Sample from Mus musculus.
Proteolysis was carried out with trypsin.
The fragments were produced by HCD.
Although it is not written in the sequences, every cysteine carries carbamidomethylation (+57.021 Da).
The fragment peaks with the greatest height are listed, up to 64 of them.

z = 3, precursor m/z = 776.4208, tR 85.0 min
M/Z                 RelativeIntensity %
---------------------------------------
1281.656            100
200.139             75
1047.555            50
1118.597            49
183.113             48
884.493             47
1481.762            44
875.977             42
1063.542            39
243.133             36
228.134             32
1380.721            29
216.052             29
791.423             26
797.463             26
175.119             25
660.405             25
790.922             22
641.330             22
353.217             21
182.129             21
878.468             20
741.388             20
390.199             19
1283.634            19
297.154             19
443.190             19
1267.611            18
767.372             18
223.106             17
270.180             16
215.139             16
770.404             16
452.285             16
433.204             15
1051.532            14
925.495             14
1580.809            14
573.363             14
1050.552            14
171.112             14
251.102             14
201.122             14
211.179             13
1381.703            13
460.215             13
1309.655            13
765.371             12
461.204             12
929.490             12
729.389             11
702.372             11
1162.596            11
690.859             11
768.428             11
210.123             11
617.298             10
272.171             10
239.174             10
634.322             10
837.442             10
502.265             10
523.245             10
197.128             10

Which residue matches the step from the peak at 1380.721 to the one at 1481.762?
Measured gap 101.041 versus residue mass 101.048: a match to threonine (T).

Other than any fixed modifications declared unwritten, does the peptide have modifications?
No.

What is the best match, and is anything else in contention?
- QVSYVGLVTVYAYSHSVSLVR - 0.99

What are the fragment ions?
175.119: y1, 573.363: y5, 660.405: y6, 797.463: y7, 884.493: y8, 1047.555: y9, 1118.597: y10, 1281.656: y11, 641.330: y11++, 1380.721: y12, 690.859: y12++, 1481.762: y13, 741.388: y13++, 790.922: y14++, 875.977: y16++, 1050.552: y19++, 228.134: b2, 634.322: b6, 210.123: b2-H2O, 297.154: b3-H2O, 460.215: b4-H2O, 461.204: b4-NH3, 617.298: b6-NH3, 729.389: b7-H2O, 200.139: a2, 770.404: prec-H2O+++, 171.112: GL internal, 183.113: VT-H2O internal, 201.122: VT internal, 223.106: SY-CO internal, 251.102: SY internal, 270.180: VGL internal, 791.423: y14++ 13C

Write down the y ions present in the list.
y1, y5, y6, y7, y8, y9, y10, y11, y12, y13, y14, y16 and y19.